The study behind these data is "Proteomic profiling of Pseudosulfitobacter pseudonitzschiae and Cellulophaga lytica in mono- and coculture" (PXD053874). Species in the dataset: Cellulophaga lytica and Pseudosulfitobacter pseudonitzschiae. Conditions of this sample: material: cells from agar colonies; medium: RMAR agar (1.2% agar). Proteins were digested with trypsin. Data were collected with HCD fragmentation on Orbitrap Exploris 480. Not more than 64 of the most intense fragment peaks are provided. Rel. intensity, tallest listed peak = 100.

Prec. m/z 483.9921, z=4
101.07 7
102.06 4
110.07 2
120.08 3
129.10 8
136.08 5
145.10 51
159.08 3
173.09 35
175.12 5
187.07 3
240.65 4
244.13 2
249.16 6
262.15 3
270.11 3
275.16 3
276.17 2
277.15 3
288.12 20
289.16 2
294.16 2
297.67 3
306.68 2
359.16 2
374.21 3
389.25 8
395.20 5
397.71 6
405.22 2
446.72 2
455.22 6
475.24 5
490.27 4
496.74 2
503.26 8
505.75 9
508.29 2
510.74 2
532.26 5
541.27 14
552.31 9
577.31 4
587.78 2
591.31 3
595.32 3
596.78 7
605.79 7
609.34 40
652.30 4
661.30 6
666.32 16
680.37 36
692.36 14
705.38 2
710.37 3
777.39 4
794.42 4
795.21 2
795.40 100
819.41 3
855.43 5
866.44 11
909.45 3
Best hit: GVHTLSQEATDKYEQAR
Estimated confidence: near certain
Chemical formula: C81H129N25O30 | Monoisotopic mass: 1931.9337 Da | Mass error: +2.9 ppm | Intensity explained: 29% | Bonds covered: 13 of 16 | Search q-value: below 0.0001 | Source protein: Cysteine desulfurase (Celly_1516, F0R9K8) | Position in protein: 60-76 | Species: Cellulophaga lytica
Annotated peaks:
immonium Q 101.07
immonium E 102.06
immonium H 110.07
a2 129.10
immonium Y 136.08
y1 175.12
b6-H2O++ 289.16
b3 294.16
y3 374.21
b4 395.20
y6++ 397.71
y7-NH3++ 446.72
y7++ 455.22
b5-H2O 490.27
y8-H2O++ 496.74
y4 503.26
y8++ 505.75
b5 508.29
y9-H2O++ 532.26
y9++ 541.27
b6-H2O 577.31
b6 595.32
y10-H2O++ 596.78
y10++ 605.79
y11-NH3++ 661.30
y5 666.32
b7-H2O 705.38
y6-NH3 777.39
y6 794.42
y7 909.45
Further peaks fit a co-eluting peptide: TADAGYLTR (2+), giving b2 173.09, b3 288.12, b4 359.16, y3 389.25, y4 552.31, y5 609.34, y6 680.37, y7 795.40, y8 866.44